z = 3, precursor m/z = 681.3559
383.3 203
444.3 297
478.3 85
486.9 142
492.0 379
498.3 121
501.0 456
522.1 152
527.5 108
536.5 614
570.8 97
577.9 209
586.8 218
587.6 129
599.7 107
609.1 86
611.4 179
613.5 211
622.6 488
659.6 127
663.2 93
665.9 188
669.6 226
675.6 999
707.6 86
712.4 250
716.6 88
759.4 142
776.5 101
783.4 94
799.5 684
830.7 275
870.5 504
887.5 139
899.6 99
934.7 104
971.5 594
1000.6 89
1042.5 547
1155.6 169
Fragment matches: 383.3 y3+ +HAR | 498.3 y4+ +D | 611.4 y5+ +I | 712.4 y6+ +T | 799.5 y7+ +S | 870.5 y8+ +A | 971.5 y9+ +T | 1042.5 y10+ +A | 522.1 y10++ | 1155.6 y11+ +L | 783.4 y15++ | 478.3 b4+ | 759.4 b7+ +HGS | 887.5 b8+ +K | 1000.6 b9+ +L | 501.0 b9++ | 536.5 b10++ +A | 586.8 b11++ +T | 622.6 b12++ +A | 665.9 b13++ +S | 716.6 b14++ +T | 830.7 b16++ +ID | 492.0 b9-H2O++ | 527.5 b10-H2O++ | 577.9 b11-H2O++ | 613.5 b12-H2O++ | 707.6 b14-H2O++ | 444.3 b8++ or b13+++ | 934.7 y17++ or b18++ | 675.6 precursor-H2O+++
Top candidate: SSFRHGSKLATASTIDHAR - very high
Precursor mass error: +0.3 ppm
Explained intensity: 88%
Backbone bonds with an ion: 11 of 18
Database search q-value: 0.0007
Precursor neutral mass: 2041.046 Da
Residues the ladder does not order: S1-R4, H5-S7, H17-R19

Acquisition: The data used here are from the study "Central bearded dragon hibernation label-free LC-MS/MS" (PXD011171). The specimen is from Pogona vitticeps. The proteins were cleaved with trypsin. Recorded on Orbitrap Fusion Lumos. Low-resolution MS/MS; allow 0.5 m/z on fragment masses.